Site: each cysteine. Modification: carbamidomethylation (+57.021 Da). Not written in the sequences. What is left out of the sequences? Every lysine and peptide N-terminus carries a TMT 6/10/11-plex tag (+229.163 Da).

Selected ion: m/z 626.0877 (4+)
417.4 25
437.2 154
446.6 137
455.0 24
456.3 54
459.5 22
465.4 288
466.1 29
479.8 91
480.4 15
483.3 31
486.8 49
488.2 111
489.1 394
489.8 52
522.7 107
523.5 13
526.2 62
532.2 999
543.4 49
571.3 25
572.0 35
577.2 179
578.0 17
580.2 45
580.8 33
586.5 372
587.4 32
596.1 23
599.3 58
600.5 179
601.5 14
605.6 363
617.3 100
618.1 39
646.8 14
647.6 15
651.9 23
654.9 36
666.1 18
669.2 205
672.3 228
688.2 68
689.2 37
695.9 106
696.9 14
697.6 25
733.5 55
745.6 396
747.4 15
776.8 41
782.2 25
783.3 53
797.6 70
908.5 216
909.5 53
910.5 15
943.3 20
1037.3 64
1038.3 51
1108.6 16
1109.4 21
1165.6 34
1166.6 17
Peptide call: AAWGKIGGHGAEYGAEALER
Conf.: 0.99
Precursor neutral mass: 2500.322 Da
Residues the ladder does not order: A1-K5, L18-R20
Fragment ions:
417.4 25 y3
437.2 154 ?
446.6 137 ?
455.0 24 ?
456.3 54 ?
459.5 22 ?
465.4 288 b10+++
466.1 29 ?
479.8 91 ?
480.4 15 ?
483.3 31 ?
486.8 49 b5++
488.2 111 y4
489.1 394 b11+++
489.8 52 ?
522.7 107 ?
523.5 13 ?
526.2 62 ?
532.2 999 b12+++
543.4 49 b6++
571.3 25 ?
572.0 35 ?
577.2 179 ?
578.0 17 ?
580.2 45 ?
580.8 33 ?
586.5 372 b13+++
587.4 32 ?
596.1 23 ?
599.3 58 y5-H2O
600.5 179 b8++
601.5 14 ?
605.6 363 b14+++
617.3 100 y5
618.1 39 y5 isotope
646.8 14 ?
647.6 15 ?
651.9 23 y12++
654.9 36 ?
666.1 18 ?
669.2 205 b9++
672.3 228 b16+++
688.2 68 ?
689.2 37 ?
695.9 106 b17+++
696.9 14 ?
697.6 25 b10++
733.5 55 ?
745.6 396 y7
747.4 15 ?
776.8 41 ?
782.2 25 ?
783.3 53 ?
797.6 70 b12++
908.5 216 y8
909.5 53 y8 isotope
910.5 15 ?
943.3 20 ?
1037.3 64 y9
1038.3 51 y9 isotope
1108.6 16 ?
1109.4 21 ?
1165.6 34 y11
1166.6 17 y11 isotope

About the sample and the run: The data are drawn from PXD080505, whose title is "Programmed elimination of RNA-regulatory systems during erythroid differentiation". Organisms in this study: Homo sapiens and Mus musculus. Sample details: material: sorted blood reticulocytes; method: TMT multiplexed, SPS-MS3 with FAIMS; fraction: BPRP fraction 12. Digest: trypsin. Precursor fragmentation: CID. Fragment m/z values are accurate only to about 0.5.